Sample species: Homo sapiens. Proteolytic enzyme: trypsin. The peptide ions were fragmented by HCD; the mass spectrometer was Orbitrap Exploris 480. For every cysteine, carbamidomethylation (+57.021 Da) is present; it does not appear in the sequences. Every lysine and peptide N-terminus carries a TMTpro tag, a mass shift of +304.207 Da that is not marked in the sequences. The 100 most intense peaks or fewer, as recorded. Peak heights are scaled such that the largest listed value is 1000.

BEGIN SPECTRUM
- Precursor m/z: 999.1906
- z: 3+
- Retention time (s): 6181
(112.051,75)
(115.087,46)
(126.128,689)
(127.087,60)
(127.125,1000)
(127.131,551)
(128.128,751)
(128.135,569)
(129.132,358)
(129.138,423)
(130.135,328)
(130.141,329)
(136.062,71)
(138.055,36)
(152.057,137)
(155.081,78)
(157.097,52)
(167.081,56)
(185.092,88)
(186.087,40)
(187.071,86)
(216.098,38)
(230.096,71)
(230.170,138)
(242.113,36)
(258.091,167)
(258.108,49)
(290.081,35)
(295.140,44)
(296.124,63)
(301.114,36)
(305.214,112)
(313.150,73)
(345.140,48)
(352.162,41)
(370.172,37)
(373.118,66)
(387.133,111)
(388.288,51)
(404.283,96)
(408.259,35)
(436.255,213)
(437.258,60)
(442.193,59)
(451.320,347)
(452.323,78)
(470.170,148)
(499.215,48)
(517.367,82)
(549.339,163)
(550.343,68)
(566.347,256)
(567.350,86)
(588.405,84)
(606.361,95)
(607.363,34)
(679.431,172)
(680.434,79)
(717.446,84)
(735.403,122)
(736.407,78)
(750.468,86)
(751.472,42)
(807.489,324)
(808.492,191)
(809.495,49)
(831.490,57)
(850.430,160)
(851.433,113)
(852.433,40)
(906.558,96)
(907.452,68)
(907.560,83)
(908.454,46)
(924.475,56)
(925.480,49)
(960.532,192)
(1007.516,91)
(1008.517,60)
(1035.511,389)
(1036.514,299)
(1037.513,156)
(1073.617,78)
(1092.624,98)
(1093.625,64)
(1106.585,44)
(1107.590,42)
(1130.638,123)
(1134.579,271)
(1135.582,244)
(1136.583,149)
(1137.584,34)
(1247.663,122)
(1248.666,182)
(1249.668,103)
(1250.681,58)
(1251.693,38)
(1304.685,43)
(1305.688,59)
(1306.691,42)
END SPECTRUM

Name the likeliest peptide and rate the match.
MLGEDGQVIGPSQESAGEVGALDK
Estimated probability: 99%

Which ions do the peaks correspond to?
127.125 is reporter | 128.128 is reporter | 126.128 is reporter | 128.135 is reporter | 127.131 is reporter | 129.138 is reporter | 1035.511 is b7 | 129.132 is reporter | 451.320 is y1 | 130.141 is reporter | 130.135 is reporter | 807.489 is y5 | 1036.514 is b7 13C | 1134.579 is b8 | 566.347 is y2 | 1135.582 is b8 13C | 436.255 is b1 | 808.492 is y5 13C | 1248.666 is b9 13C | 679.431 is y3 | 549.339 is b2 | 850.430 is b5 | 1037.513 is b7 13C2 | 1136.583 is b8 13C2 | 1247.663 is b9 | 735.403 is b4 | 851.433 is b5 13C | 305.214 is intact tag | 1249.668 is b9 13C2 | 1092.624 is y8 | 906.558 is y6 | 606.361 is b3 | 1007.516 is a7 | 185.092 is int(PS) | 187.071 is int(GE) | 750.468 is y4 | 567.350 is y2 13C | 907.560 is y6 13C | 680.434 is y3 13C | 452.323 is y1 13C | 155.081 is int(GP) | 736.407 is b4 13C | 313.150 is int(PSQ) | 907.452 is b6 | 550.343 is b2 13C | 1093.625 is y8 13C | 127.087 is int(GP-CO) | 1008.517 is a7 13C | 437.258 is b1 13C | 1305.688 is b10 13C | 442.193 is int(PSQE) | 1250.681 is b9 13C3 | 167.081 is int(PS-H2O) | 157.097 is int(VG) | 258.108 is int(QE) | 809.495 is y5 13C2 | 345.140 is int(SQE) | 908.454 is b6 13C | 1106.585 is a8 | 295.140 is int(PSQ-H2O) | 1304.685 is b10 | 751.472 is y4 13C | 1107.590 is a8 13C | 1306.691 is b10 13C2 | 186.087 is int(GQ) | 852.433 is b5 13C2 | 216.098 is int(SQ) | 370.172 is int(GPSQ) | 242.113 is int(GPS) | 301.114 is int(DGQ) | 408.259 is a1 | 1137.584 is b8 13C3 | 607.363 is b3 13C